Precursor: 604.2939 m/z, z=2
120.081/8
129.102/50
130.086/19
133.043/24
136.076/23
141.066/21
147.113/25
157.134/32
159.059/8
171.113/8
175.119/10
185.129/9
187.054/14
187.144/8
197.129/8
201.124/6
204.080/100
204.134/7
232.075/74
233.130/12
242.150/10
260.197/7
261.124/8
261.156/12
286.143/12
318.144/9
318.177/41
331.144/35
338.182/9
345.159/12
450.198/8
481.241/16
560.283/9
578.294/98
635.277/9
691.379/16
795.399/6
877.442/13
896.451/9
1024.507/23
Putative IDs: {"C(cam)AVADIPYGGGK": "secure"}
Modifications: carbamidomethylation on C1 | Theoretical neutral mass: 1206.5703 Da | Precursor mass error: +2.4 ppm | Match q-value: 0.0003 | Protein's organism: Treponema denticola | Neutral mass: 1206.573 Da
Ion assignments: a2 (204.080); y6 (578.294); b2 (232.075); y1-H2O (129.102); y4 (318.177); b3 (331.144); y1 (147.113); a1 (133.043); Imm-Y (136.076); y1-NH3 (130.086); y5 (481.241); y7 (691.379); y9 (877.442); internal VAD (286.143); y3 (261.156); internal PY-CO (233.130); internal AVA (242.150); internal PYG (318.144); internal PY (261.124); internal AV (171.113); y2 (204.134)

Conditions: Species: Treponema denticola ATCC 35405. Sample details: strain: ATCC 35405. Cleavage enzyme: trypsin. Run on Q Exactive, fragmented with HCD.